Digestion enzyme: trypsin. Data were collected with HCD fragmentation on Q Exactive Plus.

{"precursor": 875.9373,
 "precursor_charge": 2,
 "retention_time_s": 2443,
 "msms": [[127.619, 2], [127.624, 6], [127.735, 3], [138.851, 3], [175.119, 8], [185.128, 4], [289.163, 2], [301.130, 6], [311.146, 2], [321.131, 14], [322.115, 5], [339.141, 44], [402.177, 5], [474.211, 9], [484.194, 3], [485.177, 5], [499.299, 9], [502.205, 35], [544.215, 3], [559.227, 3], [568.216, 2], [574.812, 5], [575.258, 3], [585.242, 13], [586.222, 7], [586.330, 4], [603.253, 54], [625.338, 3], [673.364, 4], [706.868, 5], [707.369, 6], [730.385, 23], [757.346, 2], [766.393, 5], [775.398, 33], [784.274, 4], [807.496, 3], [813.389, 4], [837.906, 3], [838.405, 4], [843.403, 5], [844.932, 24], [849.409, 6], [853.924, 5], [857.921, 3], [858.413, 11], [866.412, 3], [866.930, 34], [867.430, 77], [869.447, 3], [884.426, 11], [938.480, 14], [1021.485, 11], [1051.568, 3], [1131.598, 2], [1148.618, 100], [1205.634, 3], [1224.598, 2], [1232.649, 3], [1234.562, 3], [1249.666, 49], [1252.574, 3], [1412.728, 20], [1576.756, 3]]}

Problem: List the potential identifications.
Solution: SNHYTPLAHGSSPLNR
Certainty: firm, 99%
Lower-ranked matches: nothing close

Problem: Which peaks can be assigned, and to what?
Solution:
1148.618,y11+
603.253,b5+
1249.666,y12+
339.141,b3+
502.205,b4+
866.930,p-H2O++
775.398,y14++
730.385,y7+
1412.728,y13+
321.131,b3-H2O+
938.480,y9+
585.242,b5-H2O+
884.426,b8+
1021.485,b9+
474.211,a4+
499.299,y4+
175.119,y1+
586.222,b5-NH3+
707.369,y13++ 13C
301.130,internal HY
402.177,internal HYT
766.393,y14-H2O++
706.868,y13++
322.115,b3-NH3+
574.812,y11++
485.177,b4-NH3+
586.330,y5+
673.364,y6+
813.389,b7+
185.128,internal LA
625.338,y12++
575.258,a5+
1232.649,y12-NH3+
866.412,b8-H2O+
1234.562,b12-H2O+
1576.756,b15+
1051.568,y10+
1252.574,b12+
484.194,b4-H2O+
289.163,y2+
311.146,a3+
1131.598,y11-NH3+

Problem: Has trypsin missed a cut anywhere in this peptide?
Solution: Count: 0.

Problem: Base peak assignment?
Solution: m/z 1148.618 = y11+; the last 11 residues (PLAHGSSPLNR), charge 1+.

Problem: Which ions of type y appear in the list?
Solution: y1, y2, y4, y5, y6, y7, y9, y10, y11, y12, y13 and y14.